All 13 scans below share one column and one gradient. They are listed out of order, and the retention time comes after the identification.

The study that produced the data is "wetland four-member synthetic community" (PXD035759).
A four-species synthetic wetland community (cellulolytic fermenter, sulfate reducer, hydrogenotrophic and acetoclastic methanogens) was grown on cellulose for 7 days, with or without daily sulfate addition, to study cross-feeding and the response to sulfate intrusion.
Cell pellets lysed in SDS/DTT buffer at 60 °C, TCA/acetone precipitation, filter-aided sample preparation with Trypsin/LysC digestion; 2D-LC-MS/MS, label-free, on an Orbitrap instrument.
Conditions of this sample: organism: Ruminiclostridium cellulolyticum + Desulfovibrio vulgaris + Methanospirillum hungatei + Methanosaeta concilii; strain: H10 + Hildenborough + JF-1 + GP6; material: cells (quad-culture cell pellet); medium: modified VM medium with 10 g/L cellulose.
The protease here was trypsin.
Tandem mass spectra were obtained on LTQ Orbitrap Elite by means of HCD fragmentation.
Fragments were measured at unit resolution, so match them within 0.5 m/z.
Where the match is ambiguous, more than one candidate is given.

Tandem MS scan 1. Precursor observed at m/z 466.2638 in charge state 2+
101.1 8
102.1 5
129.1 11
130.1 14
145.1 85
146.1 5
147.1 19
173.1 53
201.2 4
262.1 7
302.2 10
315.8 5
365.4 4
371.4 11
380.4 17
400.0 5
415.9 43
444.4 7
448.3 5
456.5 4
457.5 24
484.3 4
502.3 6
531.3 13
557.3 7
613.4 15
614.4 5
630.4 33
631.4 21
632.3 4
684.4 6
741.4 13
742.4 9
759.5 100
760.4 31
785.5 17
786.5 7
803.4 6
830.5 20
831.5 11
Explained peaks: 759.5 -> y6; 145.1 -> a2; 173.1 -> b2; 415.9 -> y7^2+; 630.4 -> y5; 760.4 -> y6 13C; 457.5 -> precursor-18^2+; 830.5 -> y7; 147.1 -> y1; 380.4 -> y6^2+; 785.5 -> b7; 613.4 -> y5-17; 130.1 -> y1-17; 531.3 -> y4; 741.4 -> y6-18; 371.4 -> y6-18^2+; 129.1 -> y1-18; 831.5 -> y7 13C; 302.2 -> b3; 557.3 -> b5; 262.1 -> y2; 786.5 -> b7 13C; 315.8 -> y5^2+; 614.4 -> y5-17 13C
Shortlist:
- TAEVRIDK [99%]
Retention time: 10.3 min

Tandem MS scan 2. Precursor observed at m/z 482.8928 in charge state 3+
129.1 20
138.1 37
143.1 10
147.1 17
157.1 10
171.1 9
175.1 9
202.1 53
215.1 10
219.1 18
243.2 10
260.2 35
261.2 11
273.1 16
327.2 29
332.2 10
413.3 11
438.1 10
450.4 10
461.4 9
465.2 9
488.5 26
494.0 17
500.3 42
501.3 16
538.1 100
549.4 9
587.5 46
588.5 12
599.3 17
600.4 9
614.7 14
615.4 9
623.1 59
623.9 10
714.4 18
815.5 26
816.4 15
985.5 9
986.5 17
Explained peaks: 500.3 -> y4; 714.4 -> y6; 219.1 -> b2; 494.0 -> y9^2+; 599.3 -> y5; 986.5 -> y9; 501.3 -> y4 13C; 413.3 -> y3; 157.1 -> y1-18 or y2^2+; 332.2 -> b3; 450.4 -> y8^2+; 175.1 -> y1; 600.4 -> y5 13C; 549.4 -> y10-18^2+
Shortlist:
- AM(ox)LESNADVSTHR [99%]
Retention time: 11.7 min

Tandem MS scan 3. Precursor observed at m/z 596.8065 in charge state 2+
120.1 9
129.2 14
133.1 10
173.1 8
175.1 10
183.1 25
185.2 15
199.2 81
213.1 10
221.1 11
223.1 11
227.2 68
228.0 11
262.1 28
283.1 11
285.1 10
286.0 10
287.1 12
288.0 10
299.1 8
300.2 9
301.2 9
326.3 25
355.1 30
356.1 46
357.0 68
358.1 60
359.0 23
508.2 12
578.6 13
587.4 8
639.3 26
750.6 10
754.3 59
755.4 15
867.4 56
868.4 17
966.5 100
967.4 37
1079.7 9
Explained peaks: 966.5 -> y8; 199.2 -> a2; 227.2 -> b2; 754.3 -> y6; 867.4 -> y7; 967.4 -> y8 13C; 262.1 -> y2; 639.3 -> y5; 326.3 -> b3; 868.4 -> y7 13C; 755.4 -> y6 13C; 508.2 -> y4; 175.1 -> y1
Shortlist:
- LIVLDMMDSR [99%]
Retention time: 47.2 min

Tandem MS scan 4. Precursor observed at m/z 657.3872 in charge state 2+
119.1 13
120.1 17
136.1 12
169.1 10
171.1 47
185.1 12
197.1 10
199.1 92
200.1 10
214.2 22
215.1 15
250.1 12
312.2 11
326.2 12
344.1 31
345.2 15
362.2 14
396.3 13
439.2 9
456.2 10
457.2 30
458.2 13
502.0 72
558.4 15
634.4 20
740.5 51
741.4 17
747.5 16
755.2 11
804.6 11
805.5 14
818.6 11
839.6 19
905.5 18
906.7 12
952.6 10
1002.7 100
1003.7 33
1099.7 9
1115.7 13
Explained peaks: 1002.7 -> y10; 199.1 -> b2; 502.0 -> y10^2+; 171.1 -> a2; 1003.7 -> y10 13C; 634.4 -> y6; 905.5 -> y9; 747.5 -> y7; 558.4 -> y11^2+; 1115.7 -> y11; 906.7 -> y9 13C; 312.2 -> b3; 818.6 -> y8
Shortlist:
- VVIPSAISGLETK [99%]
Retention time: 38.9 min

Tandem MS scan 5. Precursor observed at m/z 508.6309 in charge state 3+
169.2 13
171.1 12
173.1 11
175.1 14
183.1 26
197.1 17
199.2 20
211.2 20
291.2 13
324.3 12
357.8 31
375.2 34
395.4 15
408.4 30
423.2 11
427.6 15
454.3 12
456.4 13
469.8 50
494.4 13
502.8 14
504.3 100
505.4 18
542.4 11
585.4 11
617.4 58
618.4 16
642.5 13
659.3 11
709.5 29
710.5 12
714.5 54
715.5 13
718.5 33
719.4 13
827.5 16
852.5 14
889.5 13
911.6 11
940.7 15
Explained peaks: 504.3 -> y4; 617.4 -> y5; 375.2 -> y3; 718.5 -> y6; 408.4 -> y7^2+; 709.5 -> b8; 505.4 -> y4 13C; 197.1 -> b2; 618.4 -> y5 13C; 502.8 -> precursor-18^3+; 175.1 -> y1; 889.5 -> b10-18; 494.4 -> b5; 169.2 -> a2; 719.4 -> y6 13C; 456.4 -> y9-18^2+; 454.3 -> b10^2+; 710.5 -> b8 13C; 542.4 -> y11-18^2+; 423.2 -> b4
Shortlist:
- VPIIATGGPTIESIR [99%]
Retention time: 39.4 min

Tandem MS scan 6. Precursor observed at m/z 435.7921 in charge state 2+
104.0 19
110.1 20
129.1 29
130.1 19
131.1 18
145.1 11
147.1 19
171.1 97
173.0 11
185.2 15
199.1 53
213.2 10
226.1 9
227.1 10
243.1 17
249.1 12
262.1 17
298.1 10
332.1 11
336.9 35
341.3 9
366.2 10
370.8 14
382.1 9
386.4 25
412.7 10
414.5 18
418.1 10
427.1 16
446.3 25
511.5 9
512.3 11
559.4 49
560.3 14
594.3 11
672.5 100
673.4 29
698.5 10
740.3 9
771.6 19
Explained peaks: 672.5 -> y6; 171.1 -> a2; 199.1 -> b2; 559.4 -> y5; 336.9 -> y6^2+; 129.1 -> y1-18; 673.4 -> y6 13C; 446.3 -> y4; 386.4 -> y7^2+; 147.1 -> y1; 771.6 -> y7; 560.3 -> y5 13C; 332.1 -> y3
Shortlist:
- VVIINKGK [99%]
Retention time: 10.3 min

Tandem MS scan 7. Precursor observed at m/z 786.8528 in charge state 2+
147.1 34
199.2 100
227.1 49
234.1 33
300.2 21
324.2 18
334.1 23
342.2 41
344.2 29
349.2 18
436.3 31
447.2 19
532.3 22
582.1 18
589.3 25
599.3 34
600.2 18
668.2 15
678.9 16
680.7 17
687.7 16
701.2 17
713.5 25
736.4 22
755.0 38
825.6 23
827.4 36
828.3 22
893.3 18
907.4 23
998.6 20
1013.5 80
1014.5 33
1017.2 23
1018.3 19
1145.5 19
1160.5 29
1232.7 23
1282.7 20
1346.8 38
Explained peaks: 199.2 -> a2; 1013.5 -> y8; 227.1 -> b2; 342.2 -> b3; 1346.8 -> y11; 827.4 -> y7; 599.3 -> y5; 147.1 -> y1; 234.1 -> y2; 1014.5 -> y8 13C; 436.3 -> y4; 1160.5 -> y9; 713.5 -> y6; 532.3 -> a5; 828.3 -> y7 13C; 349.2 -> y3; 324.2 -> b3-18; 582.1 -> y5-17; 600.2 -> y5 13C
Shortlist:
- LLDAM(ox)WNNYSDSK [99%]
Retention time: 42.0 min

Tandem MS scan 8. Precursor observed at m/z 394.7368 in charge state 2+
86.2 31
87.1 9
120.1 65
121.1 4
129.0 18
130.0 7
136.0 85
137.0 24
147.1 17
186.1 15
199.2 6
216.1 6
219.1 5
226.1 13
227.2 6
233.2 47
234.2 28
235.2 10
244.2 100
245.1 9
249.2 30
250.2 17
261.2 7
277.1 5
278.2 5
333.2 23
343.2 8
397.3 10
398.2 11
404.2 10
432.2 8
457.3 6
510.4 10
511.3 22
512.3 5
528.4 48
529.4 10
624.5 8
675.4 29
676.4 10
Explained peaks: 244.2 -> y2; 120.1 -> F immonium; 528.4 -> y5; 233.2 -> a2; 675.4 -> y6; 511.3 -> y5-17; 129.0 -> y1-18; 147.1 -> y1; 226.1 -> y2-18; 676.4 -> y6 13C; 529.4 -> y5 13C; 624.5 -> b6-18; 343.2 -> y3; 261.2 -> b2; 457.3 -> y4; 512.3 -> y5-17 13C
Shortlist:
- LFANVPK [99%]
Retention time: 20.7 min

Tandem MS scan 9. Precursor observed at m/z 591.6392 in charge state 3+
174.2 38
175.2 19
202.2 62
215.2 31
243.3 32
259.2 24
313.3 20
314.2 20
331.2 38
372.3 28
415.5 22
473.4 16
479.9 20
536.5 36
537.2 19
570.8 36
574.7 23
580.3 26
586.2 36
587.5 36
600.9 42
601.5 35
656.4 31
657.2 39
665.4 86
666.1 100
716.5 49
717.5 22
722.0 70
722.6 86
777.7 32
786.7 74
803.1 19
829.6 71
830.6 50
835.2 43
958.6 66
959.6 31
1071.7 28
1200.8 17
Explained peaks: 665.4 -> y11^2+; 786.7 -> y13^2+; 829.6 -> y7; 722.0 -> y12^2+; 958.6 -> y8; 202.2 -> b2; 716.5 -> y6; 600.9 -> y10^2+; 174.2 -> a2; 331.2 -> b3; 587.5 -> y5; 536.5 -> y9^2+; 959.6 -> y8 13C; 1071.7 -> y9; 415.5 -> y7^2+; 717.5 -> y6 13C; 314.2 -> b3-17; 479.9 -> y8^2+; 313.3 -> b3-18; 175.2 -> y1; 1200.8 -> y10; 473.4 -> y4
Shortlist:
- NSEIEEIELENGKLR [99%]
Retention time: 33.4 min

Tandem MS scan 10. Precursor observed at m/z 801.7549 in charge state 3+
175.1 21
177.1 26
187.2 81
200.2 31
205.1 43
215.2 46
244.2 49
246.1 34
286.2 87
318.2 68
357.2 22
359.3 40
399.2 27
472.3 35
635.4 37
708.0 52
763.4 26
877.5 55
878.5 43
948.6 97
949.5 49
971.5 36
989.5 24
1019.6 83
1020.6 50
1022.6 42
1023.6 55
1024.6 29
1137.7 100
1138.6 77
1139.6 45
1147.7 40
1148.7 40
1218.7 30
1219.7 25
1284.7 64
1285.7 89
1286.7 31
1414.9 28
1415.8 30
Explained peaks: 948.6 -> y8; 286.2 -> b3; 1019.6 -> y9; 187.2 -> a2; 877.5 -> y7; 708.0 -> y13^2+; 1020.6 -> y9 13C; 949.5 -> y8 13C; 215.2 -> b2; 359.3 -> y3; 1147.7 -> y10; 635.4 -> y5; 971.5 -> b10-18; 472.3 -> y4; 246.1 -> y2; 1415.8 -> y13 13C; 1218.7 -> y11; 1414.9 -> y13; 399.2 -> b4; 763.4 -> y6; 1219.7 -> y11 13C; 989.5 -> b10; 175.1 -> y1
Shortlist:
- TIAITDSAESPVAQAANQYLLAR [99%]
Retention time: 50.2 min

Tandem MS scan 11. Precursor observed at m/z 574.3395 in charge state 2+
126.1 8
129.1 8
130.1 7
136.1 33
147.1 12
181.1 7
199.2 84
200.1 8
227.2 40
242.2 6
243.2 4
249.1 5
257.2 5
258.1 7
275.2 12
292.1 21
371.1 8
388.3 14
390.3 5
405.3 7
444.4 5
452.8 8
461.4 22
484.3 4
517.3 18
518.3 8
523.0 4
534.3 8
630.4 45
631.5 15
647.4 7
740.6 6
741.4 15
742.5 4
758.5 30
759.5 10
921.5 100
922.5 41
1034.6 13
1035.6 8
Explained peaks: 921.5 -> y7; 199.2 -> a2; 630.4 -> y5; 922.5 -> y7 13C; 227.2 -> b2; 136.1 -> Y immonium; 758.5 -> y6; 461.4 -> y7^2+; 517.3 -> y4; 631.5 -> b5; 741.4 -> y6-17; 388.3 -> y3; 1034.6 -> y8; 275.2 -> y2; 147.1 -> y1; 759.5 -> y6 13C; 129.1 -> y1-18; 1035.6 -> y8 13C; 258.1 -> y2-17; 740.6 -> y6-18; 390.3 -> b3; 257.2 -> y2-18
Shortlist:
- LLYQLEIQK [99%]
Retention time: 35.6 min

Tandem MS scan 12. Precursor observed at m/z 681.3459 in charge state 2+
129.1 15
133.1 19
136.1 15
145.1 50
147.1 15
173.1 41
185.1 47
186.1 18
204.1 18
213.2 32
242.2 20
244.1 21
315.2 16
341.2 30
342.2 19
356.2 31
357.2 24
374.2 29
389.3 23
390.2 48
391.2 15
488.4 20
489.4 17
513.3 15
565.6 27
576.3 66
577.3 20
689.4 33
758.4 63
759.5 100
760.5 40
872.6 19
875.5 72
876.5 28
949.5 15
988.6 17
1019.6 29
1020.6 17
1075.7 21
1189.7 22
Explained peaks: 875.5 -> y7; 576.3 -> y5; 145.1 -> a2; 390.2 -> y4; 173.1 -> b2; 689.4 -> y6; 356.2 -> b4-18; 374.2 -> b4; 876.5 -> y7 13C; 1189.7 -> y10; 1075.7 -> y9; 577.3 -> y5 13C; 204.1 -> y2; 988.6 -> y8; 315.2 -> y3-18; 129.1 -> y1-18; 391.2 -> y4 13C; 147.1 -> y1
Shortlist:
- TANSIWLWGEGK [99%]
Retention time: 45.7 min

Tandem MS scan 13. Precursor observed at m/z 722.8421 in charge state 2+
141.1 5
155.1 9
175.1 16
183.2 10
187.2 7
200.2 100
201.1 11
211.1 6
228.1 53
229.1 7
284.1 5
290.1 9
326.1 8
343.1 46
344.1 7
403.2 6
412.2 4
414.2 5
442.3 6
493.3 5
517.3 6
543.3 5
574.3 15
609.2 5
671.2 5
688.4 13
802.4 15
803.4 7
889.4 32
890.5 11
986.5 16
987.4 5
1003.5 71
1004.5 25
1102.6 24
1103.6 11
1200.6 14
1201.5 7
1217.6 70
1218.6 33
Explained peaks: 200.2 -> a2; 1003.5 -> y9; 1217.6 -> y11; 228.1 -> b2; 343.1 -> b3; 1218.6 -> y11 13C; 889.4 -> y8; 1004.5 -> y9 13C; 1102.6 -> y10; 175.1 -> y1; 986.5 -> y9-17; 802.4 -> y7; 574.3 -> y5; 1200.6 -> y11-17; 688.4 -> y6; 890.5 -> y8 13C; 1103.6 -> y10 13C; 290.1 -> y2; 326.1 -> b3-17; 803.4 -> y7 13C; 1201.5 -> y11-17 13C; 403.2 -> y3; 517.3 -> y4; 442.3 -> b4; 211.1 -> b2-17; 493.3 -> y9-18^2+; 414.2 -> a4; 987.4 -> y9-17 13C; 609.2 -> y11^2+
Shortlist:
- NIDVNSNNGNIDR [99%]
Retention time: 16.0 min